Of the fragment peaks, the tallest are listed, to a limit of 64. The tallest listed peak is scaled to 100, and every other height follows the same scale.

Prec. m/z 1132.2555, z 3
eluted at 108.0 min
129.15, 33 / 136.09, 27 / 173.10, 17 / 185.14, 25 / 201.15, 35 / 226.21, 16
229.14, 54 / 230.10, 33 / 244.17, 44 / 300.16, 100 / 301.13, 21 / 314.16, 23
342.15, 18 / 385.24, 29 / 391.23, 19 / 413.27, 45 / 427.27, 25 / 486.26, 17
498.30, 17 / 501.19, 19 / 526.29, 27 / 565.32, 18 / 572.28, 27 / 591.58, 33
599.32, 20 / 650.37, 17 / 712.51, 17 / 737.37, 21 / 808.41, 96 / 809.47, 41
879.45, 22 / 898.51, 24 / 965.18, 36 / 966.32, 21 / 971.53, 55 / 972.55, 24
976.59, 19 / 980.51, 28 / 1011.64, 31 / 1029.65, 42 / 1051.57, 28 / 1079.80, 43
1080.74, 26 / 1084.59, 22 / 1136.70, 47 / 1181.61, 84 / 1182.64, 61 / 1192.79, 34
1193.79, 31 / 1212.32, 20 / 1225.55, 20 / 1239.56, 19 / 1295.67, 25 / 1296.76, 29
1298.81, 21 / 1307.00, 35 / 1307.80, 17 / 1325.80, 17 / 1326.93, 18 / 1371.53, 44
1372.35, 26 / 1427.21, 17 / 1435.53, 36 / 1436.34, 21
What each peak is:
b3	300.16
y8	808.41
y11	1181.61
y11 iso1	1182.64
y9	971.53
b2	229.14
b4	413.27
y2	244.17
y24²⁺	1371.53
y19²⁺	1079.80
y8 iso1	809.47
y17²⁺	965.18
y25²⁺	1435.53
a2	201.15
y23²⁺	1307.00
y21²⁺	1192.79
y11²⁺	591.58
y1-H2O	129.15
b9	1011.64
a4	385.24
immonium Y	136.09
b5	526.29
y12	1295.67
b8	898.51
y9 iso1	972.55
y10	1084.59
y3	391.23
y5	565.32
a5	498.30
y9²⁺	486.26
y2-H2O	226.21
Rank 1: VEALLQEDLLLTKPEMFENPLYGSVSSFPK (99%)
PTMs: none
Monoisotopic mass: 3393.7418 Da
Precursor mass error: +0.8 ppm
Bonds covered: 18 of 29
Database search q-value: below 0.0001
Protein: Phosphatidylinositol 3,4,5-trisphosphate 5-phosphatase 1 (Inpp5d, Q9ES52)
Taxon: Mus musculus
Order not shown by the fragments: V1-E2, T12-K13, P14-E18, G23-V25, P29-K30

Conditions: Sample: Mus musculus. Enzyme: trypsin. Instrument and fragmentation method: Orbitrap Fusion, HCD. Low-resolution MS/MS; allow 0.5 m/z on fragment masses.